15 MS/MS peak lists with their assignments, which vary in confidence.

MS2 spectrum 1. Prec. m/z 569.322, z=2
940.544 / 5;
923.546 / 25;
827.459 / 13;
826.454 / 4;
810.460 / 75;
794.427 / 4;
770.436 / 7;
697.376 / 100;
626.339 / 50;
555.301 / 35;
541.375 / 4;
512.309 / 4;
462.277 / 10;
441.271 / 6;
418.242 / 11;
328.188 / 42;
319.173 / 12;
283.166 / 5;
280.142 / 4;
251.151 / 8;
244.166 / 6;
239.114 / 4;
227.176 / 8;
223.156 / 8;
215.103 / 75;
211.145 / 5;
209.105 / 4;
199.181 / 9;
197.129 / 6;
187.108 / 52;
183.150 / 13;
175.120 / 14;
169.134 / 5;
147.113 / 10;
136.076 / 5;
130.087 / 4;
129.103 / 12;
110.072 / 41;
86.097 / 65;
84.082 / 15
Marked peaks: 86.097 is imm. L/I, 110.072 is imm. H, 175.120 is y1, 187.108 is a2, 199.181 is internal LL-28, 209.105 is internal AH, 215.103 is b2, 227.176 is internal LL, 280.142 is internal AAH, 319.173 is y3, 328.188 is b3, 418.242 is y4, 441.271 is b4, 462.277 is y9^2, 512.309 is b5, 555.301 is y5, 626.339 is y6, 697.376 is y7, 810.460 is y8, 923.546 is y9
Best match: DVLLAAHVGSR (confidence 99%)

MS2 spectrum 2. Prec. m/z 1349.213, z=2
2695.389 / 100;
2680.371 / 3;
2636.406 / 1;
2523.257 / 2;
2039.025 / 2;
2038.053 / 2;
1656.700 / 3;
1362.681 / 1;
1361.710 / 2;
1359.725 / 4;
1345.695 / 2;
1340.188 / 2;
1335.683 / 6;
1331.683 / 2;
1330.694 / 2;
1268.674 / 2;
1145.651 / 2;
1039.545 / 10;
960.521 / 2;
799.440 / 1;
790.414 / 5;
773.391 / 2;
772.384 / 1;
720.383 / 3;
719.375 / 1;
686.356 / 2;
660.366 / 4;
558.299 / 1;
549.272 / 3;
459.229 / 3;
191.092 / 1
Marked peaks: 191.092 is b2-18, 660.366 is y6, 720.383 is b16-17^2, 1340.188 is parent-18^2, 2038.053 is b21, 2523.257 is b26
Best match: AHGAGIVVEGGRPVGVVTEHDLTGVDR (confidence 60%)

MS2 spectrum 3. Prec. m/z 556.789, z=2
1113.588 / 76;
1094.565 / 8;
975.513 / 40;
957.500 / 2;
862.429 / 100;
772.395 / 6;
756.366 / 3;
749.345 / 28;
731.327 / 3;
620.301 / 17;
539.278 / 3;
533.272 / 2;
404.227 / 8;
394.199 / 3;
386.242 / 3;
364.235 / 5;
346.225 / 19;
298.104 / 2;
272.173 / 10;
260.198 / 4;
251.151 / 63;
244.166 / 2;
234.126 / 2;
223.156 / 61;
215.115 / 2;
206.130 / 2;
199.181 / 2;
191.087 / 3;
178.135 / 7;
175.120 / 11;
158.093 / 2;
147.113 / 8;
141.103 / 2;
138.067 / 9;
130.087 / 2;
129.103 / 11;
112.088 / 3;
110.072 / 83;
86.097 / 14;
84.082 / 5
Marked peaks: 86.097 is imm. L/I, 110.072 is imm. H, 112.088 is imm. R-17, 158.093 is y1-17, 175.120 is y1, 215.115 is y2-17, 223.156 is a2, 251.151 is b2, 346.225 is b3-18, 364.235 is b3, 404.227 is y4, 533.272 is y5, 620.301 is y6, 731.327 is y7-18, 749.345 is y7, 862.429 is y8, 957.500 is y9-18, 975.513 is y9
Best match: HLLESETAGR (confidence 99%)

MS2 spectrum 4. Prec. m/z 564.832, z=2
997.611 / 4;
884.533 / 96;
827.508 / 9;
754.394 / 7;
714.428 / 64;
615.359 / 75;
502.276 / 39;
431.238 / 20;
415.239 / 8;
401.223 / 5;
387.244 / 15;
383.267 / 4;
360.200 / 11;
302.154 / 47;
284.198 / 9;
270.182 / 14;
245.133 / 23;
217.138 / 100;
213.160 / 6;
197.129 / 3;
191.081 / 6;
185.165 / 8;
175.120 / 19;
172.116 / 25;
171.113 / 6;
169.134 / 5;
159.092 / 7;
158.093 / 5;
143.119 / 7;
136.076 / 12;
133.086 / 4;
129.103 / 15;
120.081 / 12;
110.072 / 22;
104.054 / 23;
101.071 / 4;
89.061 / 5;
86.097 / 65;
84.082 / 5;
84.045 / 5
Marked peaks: 86.097 is imm. L/I, 104.054 is imm. M, 143.119 is internal IG-28, 158.093 is y1-17, 171.113 is internal IG, 175.120 is y1, 185.165 is internal LV-28, 213.160 is internal LV, 217.138 is a2, 245.133 is b2, 270.182 is internal GLV, 284.198 is internal IGL, 302.154 is b3, 360.200 is y4, 383.267 is internal IGLV, 387.244 is a4, 415.239 is b4, 431.238 is y5, 502.276 is y6, 615.359 is y7, 714.428 is y8, 827.508 is y9, 884.533 is y10, 997.611 is y11
Best match: MIGLVLAAGAGR (confidence 99%)

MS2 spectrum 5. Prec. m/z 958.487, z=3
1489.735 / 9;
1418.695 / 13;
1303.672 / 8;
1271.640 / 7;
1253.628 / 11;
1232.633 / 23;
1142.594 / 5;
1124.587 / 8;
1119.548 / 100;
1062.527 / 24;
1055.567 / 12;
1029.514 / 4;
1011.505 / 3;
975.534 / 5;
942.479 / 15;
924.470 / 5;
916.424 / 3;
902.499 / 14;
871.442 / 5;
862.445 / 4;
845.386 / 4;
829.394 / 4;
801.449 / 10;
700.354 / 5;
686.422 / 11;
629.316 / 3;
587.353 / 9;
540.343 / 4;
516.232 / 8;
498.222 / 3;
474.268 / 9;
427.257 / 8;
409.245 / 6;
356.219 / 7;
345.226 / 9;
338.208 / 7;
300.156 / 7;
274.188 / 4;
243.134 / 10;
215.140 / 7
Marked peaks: 215.140 is a2, 243.134 is b2, 274.188 is y2, 300.156 is internal ALD, 338.208 is b3-18, 345.226 is y3, 356.219 is b3, 409.245 is b4-18, 427.257 is b4, 474.268 is y4, 540.343 is b5, 587.353 is y5, 686.422 is y6, 801.449 is y7, 871.442 is b8, 902.499 is y8, 924.470 is b9-18, 942.479 is b9, 1055.567 is b10, 1062.527 is y9, 1119.548 is y10, 1124.587 is b11-18, 1142.594 is b11, 1232.633 is y11, 1253.628 is b12-18, 1271.640 is b12, 1303.672 is y12, 1418.695 is y13, 1489.735 is y14
Best match: ELLALDTDALSEIADALGC(cam)TDVLEAVR (confidence 99%)

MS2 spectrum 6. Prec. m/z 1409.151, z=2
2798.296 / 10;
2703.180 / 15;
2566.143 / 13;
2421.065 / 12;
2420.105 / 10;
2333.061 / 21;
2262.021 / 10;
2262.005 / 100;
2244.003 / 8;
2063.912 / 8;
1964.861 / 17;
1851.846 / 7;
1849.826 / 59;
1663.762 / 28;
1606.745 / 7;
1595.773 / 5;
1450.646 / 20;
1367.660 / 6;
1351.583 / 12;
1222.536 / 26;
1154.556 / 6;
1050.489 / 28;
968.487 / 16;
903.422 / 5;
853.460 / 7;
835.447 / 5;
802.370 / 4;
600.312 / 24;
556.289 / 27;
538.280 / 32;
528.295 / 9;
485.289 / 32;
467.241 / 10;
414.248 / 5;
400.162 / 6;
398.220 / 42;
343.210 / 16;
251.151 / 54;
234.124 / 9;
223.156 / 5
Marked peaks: 223.156 is a2, 251.151 is b2, 343.210 is y3, 398.220 is b3, 414.248 is y4, 467.241 is b4-18, 485.289 is y5, 528.295 is a5, 538.280 is b5-18, 556.289 is b5, 600.312 is y6, 802.370 is y8, 835.447 is b8-18, 853.460 is b8, 903.422 is y9, 968.487 is b9, 1050.489 is y10, 1154.556 is b11, 1222.536 is y12, 1351.583 is y13, 1367.660 is b14, 1450.646 is y14, 1595.773 is b16, 1606.745 is y16, 1663.762 is y17, 1849.826 is y19, 1964.861 is y20, 2063.912 is y21, 2244.003 is y23-18, 2262.021 is y23, 2420.105 is y25
Best match: LHFSAPTVDGEGGVVEGDFTSDDAAPAR (confidence 99%)

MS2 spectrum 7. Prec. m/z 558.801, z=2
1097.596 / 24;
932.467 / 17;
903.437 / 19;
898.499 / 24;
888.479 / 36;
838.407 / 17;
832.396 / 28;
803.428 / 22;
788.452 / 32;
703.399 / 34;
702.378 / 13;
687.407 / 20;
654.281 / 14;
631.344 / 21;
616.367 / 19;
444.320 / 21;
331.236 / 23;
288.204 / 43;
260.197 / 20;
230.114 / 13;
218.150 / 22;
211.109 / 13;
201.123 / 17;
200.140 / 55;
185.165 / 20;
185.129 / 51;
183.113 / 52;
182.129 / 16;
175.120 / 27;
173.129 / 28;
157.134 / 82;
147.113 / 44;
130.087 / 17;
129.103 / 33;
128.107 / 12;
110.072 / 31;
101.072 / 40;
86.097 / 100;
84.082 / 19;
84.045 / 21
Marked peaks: 84.045 is imm. E-18, 84.082 is imm. K-17, 86.097 is imm. L/I, 129.103 is y1-18, 130.087 is y1-17, 147.113 is y1, 157.134 is a2, 185.129 is b2, 260.197 is y2, 631.344 is y6, 702.378 is y7, 803.428 is y8, 932.467 is y9
Best match: ALETAAADNLK (confidence 99%)

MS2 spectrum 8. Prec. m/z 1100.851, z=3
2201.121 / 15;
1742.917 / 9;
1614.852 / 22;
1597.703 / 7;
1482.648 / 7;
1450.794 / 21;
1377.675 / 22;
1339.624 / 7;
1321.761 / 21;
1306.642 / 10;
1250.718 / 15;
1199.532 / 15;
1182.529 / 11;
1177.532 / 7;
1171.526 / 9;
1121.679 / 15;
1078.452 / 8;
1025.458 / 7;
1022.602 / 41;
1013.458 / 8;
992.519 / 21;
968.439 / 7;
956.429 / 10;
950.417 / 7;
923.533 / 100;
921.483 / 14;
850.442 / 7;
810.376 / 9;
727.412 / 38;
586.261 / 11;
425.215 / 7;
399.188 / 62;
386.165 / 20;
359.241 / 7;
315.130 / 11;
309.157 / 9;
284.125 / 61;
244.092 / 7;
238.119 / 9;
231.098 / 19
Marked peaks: 231.098 is y2, 244.092 is b3, 284.125 is y3-18, 315.130 is b4, 386.165 is b5, 399.188 is y4, 425.215 is internal PAGAGA, 810.376 is b11, 950.417 is b13-18, 956.429 is y9, 968.439 is b13, 1025.458 is b14, 1306.642 is b17, 1377.675 is b18, 1482.648 is y15-18, 1597.703 is y16
Best match: DGAAAPAGAGASAGPLAAPASAPSSDGPTSQVGWPADP (confidence 90%)

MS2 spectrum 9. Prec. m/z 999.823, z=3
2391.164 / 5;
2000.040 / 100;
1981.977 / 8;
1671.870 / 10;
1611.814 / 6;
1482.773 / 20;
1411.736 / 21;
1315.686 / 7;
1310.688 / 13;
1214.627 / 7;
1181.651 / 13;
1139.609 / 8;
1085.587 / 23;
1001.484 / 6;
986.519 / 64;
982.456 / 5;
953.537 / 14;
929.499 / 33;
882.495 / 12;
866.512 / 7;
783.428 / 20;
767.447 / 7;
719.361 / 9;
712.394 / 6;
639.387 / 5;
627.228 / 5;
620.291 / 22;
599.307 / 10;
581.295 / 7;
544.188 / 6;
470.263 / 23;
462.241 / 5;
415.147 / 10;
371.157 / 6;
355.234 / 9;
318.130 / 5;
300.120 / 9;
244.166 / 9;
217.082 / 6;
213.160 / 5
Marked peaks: 213.160 is b2, 300.120 is internal DPS, 355.234 is b4, 371.157 is internal TGDP, 415.147 is internal DPSD, 544.188 is internal PSDDE, 599.307 is y12-17^2, 620.291 is y6, 639.387 is b7, 719.361 is y7, 767.447 is b8, 866.512 is b9, 929.499 is y9, 986.519 is y10, 1085.587 is y11, 1139.609 is b12, 1214.627 is y12, 1315.686 is y13
Best match: IVAAVNAQVTGDPSDDETEVGPLVSEDAAK (confidence 90%)

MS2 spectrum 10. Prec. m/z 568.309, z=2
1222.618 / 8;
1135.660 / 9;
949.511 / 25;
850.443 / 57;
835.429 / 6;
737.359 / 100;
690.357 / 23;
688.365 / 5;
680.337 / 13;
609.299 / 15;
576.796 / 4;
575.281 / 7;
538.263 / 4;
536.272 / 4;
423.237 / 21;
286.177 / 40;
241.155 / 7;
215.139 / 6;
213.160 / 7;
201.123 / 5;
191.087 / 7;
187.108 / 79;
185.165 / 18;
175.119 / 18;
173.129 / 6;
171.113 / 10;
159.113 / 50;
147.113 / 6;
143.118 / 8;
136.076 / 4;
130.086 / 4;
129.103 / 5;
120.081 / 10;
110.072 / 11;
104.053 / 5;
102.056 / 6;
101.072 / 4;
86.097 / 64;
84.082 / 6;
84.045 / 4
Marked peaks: 86.097 is imm. L/I, 120.081 is imm. F, 143.118 is internal LG-28, 159.113 is a2, 171.113 is internal LG, 175.119 is y1, 185.165 is internal VL-28, 187.108 is b2, 213.160 is internal VL, 286.177 is b3, 423.237 is y3, 538.263 is y4, 609.299 is y5, 680.337 is y6, 737.359 is y7, 850.443 is y8, 949.511 is y9
Best match: SVVLGAADTFR (confidence 99%)

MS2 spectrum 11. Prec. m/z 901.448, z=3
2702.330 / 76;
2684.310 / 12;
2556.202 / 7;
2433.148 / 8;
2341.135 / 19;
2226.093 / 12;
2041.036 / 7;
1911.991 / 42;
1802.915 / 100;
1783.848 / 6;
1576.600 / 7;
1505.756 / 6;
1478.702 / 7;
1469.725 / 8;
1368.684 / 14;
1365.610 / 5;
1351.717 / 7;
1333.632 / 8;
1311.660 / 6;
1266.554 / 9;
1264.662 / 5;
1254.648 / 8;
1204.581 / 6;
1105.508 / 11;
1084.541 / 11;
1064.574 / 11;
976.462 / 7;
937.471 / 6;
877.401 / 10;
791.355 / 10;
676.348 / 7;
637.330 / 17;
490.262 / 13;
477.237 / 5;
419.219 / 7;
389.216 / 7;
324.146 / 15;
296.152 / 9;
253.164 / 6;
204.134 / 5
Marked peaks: 253.164 is b2-17, 477.237 is y4, 791.355 is y8, 1911.991 is b16, 2226.093 is b20, 2341.135 is b21, 2433.148 is y22, 2556.202 is b23, 2702.330 is parent
Best match: LRPGERPPQFVVFSWDGAGEDSQK (confidence 60%)

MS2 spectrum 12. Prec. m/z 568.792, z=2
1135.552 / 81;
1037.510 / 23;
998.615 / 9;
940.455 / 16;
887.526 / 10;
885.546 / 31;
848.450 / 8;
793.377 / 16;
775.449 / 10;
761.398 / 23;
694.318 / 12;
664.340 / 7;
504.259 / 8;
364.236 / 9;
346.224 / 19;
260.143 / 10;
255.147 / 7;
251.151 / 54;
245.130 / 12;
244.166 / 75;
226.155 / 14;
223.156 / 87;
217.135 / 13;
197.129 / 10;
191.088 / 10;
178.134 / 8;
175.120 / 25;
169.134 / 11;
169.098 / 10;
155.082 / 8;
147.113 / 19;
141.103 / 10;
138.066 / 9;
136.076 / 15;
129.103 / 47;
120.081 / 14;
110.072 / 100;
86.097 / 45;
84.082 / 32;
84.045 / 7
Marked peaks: 84.082 is imm. K-17, 120.081 is imm. F, 129.103 is y1-18, 147.113 is y1, 169.134 is a2, 197.129 is b2, 694.318 is y6, 940.455 is y8, 1037.510 is y9
Best match: VPFVNTATC(cam)K (confidence 90%)

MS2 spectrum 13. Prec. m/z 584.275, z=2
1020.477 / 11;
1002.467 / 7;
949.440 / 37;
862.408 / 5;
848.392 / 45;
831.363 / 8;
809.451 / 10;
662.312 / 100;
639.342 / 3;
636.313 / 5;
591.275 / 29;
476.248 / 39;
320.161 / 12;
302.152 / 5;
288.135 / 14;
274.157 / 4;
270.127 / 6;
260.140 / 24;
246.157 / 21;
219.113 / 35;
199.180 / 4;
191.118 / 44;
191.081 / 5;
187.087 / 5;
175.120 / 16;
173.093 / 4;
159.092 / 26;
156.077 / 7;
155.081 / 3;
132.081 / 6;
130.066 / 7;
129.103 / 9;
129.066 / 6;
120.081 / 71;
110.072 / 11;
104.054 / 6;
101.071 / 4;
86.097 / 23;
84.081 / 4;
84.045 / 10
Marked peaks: 84.045 is imm. E-18, 120.081 is imm. F, 155.081 is internal AT-18, 159.092 is imm. W, 173.093 is internal AT, 175.120 is y1, 191.118 is a2, 219.113 is b2, 246.157 is y2, 260.140 is internal TW-28, 288.135 is internal TW, 302.152 is b3-18, 320.161 is b3, 476.248 is y4, 591.275 is y5, 662.312 is y6, 831.363 is y7-17, 848.392 is y7, 949.440 is y8, 1002.467 is y9-18, 1020.477 is y9
Best match: FATWADTEAR (confidence 99%)

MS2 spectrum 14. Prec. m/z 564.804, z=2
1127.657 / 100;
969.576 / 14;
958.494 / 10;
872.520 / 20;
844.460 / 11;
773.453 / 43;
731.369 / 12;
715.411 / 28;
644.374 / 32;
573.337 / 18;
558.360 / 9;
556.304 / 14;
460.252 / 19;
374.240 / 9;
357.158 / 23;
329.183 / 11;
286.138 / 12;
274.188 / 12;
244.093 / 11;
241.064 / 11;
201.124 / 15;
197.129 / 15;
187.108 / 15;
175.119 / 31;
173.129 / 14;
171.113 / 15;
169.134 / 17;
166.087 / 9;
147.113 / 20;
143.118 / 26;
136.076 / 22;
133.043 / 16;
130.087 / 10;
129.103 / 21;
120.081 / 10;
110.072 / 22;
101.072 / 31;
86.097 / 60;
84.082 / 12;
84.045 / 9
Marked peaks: 84.045 is imm. E-18, 86.097 is imm. L/I, 101.072 is imm. Q, 143.118 is a2, 171.113 is b2, 175.119 is y1, 274.188 is y2, 286.138 is b3, 460.252 is y4, 573.337 is y5, 644.374 is y6, 715.411 is y7, 958.494 is y9
Best match: GLDQAALGEVR (confidence 99%)

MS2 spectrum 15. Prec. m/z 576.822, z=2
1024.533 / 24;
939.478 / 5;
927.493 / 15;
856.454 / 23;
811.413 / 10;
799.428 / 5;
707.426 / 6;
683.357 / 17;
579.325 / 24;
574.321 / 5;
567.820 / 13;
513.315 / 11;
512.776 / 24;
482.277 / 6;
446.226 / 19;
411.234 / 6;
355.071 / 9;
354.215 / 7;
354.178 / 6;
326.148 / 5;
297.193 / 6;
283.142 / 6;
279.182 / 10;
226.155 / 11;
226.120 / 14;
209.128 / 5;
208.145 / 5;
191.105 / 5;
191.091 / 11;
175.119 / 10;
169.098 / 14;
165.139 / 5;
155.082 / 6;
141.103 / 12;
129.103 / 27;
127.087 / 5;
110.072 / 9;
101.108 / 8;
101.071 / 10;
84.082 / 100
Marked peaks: 84.082 is imm. K-17, 101.071 is imm. Q, 101.108 is a1, 127.087 is internal GP-28, 141.103 is internal PA-28, 155.082 is internal GP, 169.098 is internal PA, 191.105 is y2, 208.145 is b2-18, 209.128 is b2-17, 226.120 is internal PQ, 226.155 is b2, 279.182 is b3-18, 283.142 is internal GPQ, 297.193 is b3, 354.178 is internal AGPQ, 354.215 is b4, 411.234 is internal GPQK, 446.226 is y5, 512.776 is y11^2, 567.820 is parent-18^2, 574.321 is y6, 579.325 is b6, 707.426 is b7, 799.428 is y8, 856.454 is y9, 927.493 is y10
Best match: KPAGPQKPGTTA (confidence 99%)

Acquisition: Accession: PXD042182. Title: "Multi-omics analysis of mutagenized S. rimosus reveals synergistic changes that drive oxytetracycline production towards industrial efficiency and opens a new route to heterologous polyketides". organism=Streptomyces rimosus subsp. rimosus. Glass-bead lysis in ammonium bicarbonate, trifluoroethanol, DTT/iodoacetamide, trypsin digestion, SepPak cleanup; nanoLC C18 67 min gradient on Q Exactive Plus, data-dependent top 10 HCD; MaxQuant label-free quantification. enzyme=trypsin. Where isotope peaks gave a fragment's charge, it was converted to its singly charged m/z.